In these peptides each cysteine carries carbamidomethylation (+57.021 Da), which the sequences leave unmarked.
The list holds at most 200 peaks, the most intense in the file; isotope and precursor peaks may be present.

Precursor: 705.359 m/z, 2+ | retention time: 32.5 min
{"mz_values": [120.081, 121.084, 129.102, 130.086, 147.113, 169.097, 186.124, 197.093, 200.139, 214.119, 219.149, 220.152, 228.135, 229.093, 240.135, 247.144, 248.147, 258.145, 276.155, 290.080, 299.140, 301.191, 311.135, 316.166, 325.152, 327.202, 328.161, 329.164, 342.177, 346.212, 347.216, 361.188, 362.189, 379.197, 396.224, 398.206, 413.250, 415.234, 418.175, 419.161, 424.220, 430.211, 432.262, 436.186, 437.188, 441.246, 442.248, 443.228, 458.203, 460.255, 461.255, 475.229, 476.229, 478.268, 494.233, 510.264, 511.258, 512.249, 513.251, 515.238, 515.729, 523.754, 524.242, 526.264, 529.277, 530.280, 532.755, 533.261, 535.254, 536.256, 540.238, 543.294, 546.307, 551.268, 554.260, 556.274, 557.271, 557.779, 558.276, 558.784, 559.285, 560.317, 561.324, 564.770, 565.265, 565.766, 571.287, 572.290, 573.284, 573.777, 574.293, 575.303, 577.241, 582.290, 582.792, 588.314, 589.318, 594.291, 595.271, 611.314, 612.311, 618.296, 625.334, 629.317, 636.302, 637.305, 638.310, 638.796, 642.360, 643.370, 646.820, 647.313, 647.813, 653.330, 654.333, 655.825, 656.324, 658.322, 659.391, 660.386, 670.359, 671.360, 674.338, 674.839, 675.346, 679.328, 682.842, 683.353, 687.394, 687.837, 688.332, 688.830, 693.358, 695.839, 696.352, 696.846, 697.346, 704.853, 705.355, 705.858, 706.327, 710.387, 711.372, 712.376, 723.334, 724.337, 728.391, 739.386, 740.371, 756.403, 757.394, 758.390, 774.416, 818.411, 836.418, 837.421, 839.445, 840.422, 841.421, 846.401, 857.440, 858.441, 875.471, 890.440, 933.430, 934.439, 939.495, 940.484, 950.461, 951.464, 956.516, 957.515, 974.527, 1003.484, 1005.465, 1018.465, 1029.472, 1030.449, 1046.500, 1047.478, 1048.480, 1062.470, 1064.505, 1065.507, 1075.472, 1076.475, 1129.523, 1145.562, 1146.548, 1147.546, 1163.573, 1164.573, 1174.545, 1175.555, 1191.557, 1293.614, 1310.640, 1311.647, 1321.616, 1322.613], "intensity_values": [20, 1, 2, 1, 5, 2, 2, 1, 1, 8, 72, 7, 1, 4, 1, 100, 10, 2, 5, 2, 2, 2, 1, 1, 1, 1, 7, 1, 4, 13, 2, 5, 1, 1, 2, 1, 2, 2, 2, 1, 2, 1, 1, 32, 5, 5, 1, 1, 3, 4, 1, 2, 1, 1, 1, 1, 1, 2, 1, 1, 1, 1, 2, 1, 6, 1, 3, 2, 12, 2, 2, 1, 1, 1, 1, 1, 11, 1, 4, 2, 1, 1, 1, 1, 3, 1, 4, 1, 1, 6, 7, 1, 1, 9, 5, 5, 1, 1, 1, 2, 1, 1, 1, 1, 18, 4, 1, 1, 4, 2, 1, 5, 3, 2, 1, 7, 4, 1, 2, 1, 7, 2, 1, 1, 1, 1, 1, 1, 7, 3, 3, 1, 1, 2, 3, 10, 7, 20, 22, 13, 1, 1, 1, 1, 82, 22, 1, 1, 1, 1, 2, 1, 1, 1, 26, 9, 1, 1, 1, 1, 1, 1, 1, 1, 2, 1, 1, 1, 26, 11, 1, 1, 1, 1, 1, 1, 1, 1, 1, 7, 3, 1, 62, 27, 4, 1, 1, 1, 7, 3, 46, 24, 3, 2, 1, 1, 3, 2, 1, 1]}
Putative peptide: VFVNNLSTVCEK, high, 99%
Modifications: only the fixed ones; Formula: C61H100N16O20S; Theoretical neutral mass: 1408.7021 Da; Explained intensity: 84%; Bond coverage: 11 of 11; Residues whose order the peaks leave open: none
Assigned peaks:
120.08  imm F
121.08  imm F iso1
129.10  y1-H2O
130.09  y1-NH3
147.11  y1
186.12  internal VN-CO
200.14  internal NL-CO
214.12  internal VN
219.15  a2
220.15  a2 iso1
228.14  internal NL
229.09  internal NN
247.14  b2
248.15  b2 iso1
258.15  y2-H2O
276.16  y2
290.08  internal CE
328.16  internal VNN
329.16  internal VNN iso1
342.18  internal NNL
346.21  b3
347.22  b3 iso1
361.19  internal FVN
362.19  internal FVN iso1
418.18  y3-H2O
419.16  y3-NH3
432.26  a4
436.19  y3
437.19  y3 iso1
441.25  internal VNNL
442.25  internal VNNL iso1
443.23  b4-NH3
460.26  b4
461.26  b4 iso1
475.23  internal FVNN
476.23  internal FVNN iso1
523.75  y9-H2O^2
524.24  y9-NH3^2
532.76  y9^2
533.26  y9^2 iso1
535.25  y4
536.26  y4 iso1
546.31  a5
557.27  b5-NH3
558.28  b5-NH3 iso1
573.28  y10-H2O^2
573.78  y10-NH3^2
574.29  b5
582.29  y10^2
582.79  y10^2 iso1
618.30  y5-H2O
636.30  y5
637.31  y5 iso1
638.31  y5 iso2
646.82  y11-H2O^2
647.31  y11-NH3^2
647.81  y11-NH3^2 iso1
655.83  y11^2
656.32  y11^2 iso1
670.36  b6-NH3
671.36  b6-NH3 iso1
696.35  precursor-H2O^2
696.85  precursor-NH3^2
697.35  precursor-NH3^2 iso1
705.36  precursor^2
705.86  precursor^2 iso1
723.33  y6
724.34  y6 iso1
756.40  b7-H2O
757.39  b7-NH3
758.39  b7-NH3 iso1
774.42  b7
818.41  y7-H2O
836.42  y7
837.42  y7 iso1
933.43  y8-NH3
934.44  y8-NH3 iso1
950.46  y8
951.46  y8 iso1
956.52  b9-H2O
974.53  b9
1046.50  y9-H2O
1047.48  y9-NH3
1048.48  y9-NH3 iso1
1064.51  y9
1065.51  y9 iso1
1145.56  y10-H2O
1146.55  y10-NH3
1147.55  y10-NH3 iso1
1163.57  y10
1164.57  y10 iso1
1293.61  y11-NH3
1310.64  y11
1311.65  y11 iso1

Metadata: Sample conditions: run type: standard. Precursor fragmentation: HCD. These are synthetic peptides, not a digest.